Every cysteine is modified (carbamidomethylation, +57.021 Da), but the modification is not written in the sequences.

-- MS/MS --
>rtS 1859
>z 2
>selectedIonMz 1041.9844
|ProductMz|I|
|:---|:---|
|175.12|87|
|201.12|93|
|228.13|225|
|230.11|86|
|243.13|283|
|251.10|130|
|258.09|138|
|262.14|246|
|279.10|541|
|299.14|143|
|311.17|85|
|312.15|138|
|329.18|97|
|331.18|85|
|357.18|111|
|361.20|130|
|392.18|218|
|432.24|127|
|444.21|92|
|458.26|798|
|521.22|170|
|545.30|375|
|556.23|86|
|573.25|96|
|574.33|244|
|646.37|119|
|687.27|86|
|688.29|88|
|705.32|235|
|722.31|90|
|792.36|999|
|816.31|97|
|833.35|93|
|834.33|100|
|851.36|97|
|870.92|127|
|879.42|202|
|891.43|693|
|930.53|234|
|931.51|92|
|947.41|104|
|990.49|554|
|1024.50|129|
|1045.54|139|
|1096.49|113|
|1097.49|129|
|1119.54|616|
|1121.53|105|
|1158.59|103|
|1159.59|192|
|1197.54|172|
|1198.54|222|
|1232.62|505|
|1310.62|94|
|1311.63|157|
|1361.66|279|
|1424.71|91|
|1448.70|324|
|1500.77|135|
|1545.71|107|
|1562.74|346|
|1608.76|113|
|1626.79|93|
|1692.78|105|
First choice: YDLENSELEVVSCSPVDK
Posterior probability: 99%
Chemical formula: C88H139N21O35S; Monoisotopic mass: 2081.9463 Da; Error: +3.8 ppm; Share of listed intensity explained: 60%; Bonds covered: 14 of 17
Peak assignments: int LE = 243.13; a2 = 251.10; y2 = 262.14; b2 = 279.10; int PVD = 312.15; int LEN = 357.18; b3 = 392.18; int LENS = 444.21; y4 = 458.26; b4 = 521.22; y5 = 545.30; y6 = 705.32; b6 = 722.31; y7 = 792.36; y8 = 891.43; y9 = 990.49; y10 = 1119.54; y11 = 1232.62; y12 = 1361.66; y13 = 1448.70; y14-NH3 = 1545.71; y14 = 1562.74

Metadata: Recorded for this sample: organism: Plasmodium falciparum; strain: NF54; extract: streptavidin pull-down of biotinylated proteins; method: nanoLC-MS/MS Orbitrap Exploris 480 DDA positive mode. Cleaved with trypsin. Note that fragmentation was by HCD.